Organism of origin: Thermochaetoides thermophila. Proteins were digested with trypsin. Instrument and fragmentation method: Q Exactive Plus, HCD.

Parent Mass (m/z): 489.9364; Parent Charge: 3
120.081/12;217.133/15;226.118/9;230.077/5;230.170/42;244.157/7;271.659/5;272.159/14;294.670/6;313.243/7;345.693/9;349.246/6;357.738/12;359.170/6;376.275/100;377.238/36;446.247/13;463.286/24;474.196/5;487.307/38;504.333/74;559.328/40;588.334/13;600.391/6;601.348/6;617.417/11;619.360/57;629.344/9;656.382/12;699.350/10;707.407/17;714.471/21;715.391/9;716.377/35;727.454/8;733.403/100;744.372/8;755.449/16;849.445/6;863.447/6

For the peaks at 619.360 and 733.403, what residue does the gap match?
The match is asparagine (N): gap 114.043, residue mass 114.043.

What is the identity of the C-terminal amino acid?
K, that is, lysine.

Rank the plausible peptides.
[TMT6plex]-FNPFNDQK[TMT6plex]
Estimated probability: 99%

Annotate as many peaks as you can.
imm. F at 120.081, int. ND at 230.077, intact tag at 230.170, y(2)-NH3 2+ at 244.157, a(1) at 349.246, int. NPF at 359.170, y(1) at 376.275, b(1) at 377.238, a(2) at 463.286, int. PFND at 474.196, y(2)-NH3 at 487.307, y(2) at 504.333, b(3) at 588.334, y(3)-H2O at 601.348, y(3) at 619.360, y(4)-H2O at 715.391, y(4)-NH3 at 716.377, y(4) at 733.403, b(5) at 849.445, y(5)-NH3 at 863.447
Likely also present: [TMT6plex]-TDLPVPQLK[TMT6plex], 3+, precursor 490.31. Ions: b(2) at 446.247, b(3) at 559.328, y(3) at 617.417, b(4) at 656.382, y(4) at 714.471, b(5) at 755.449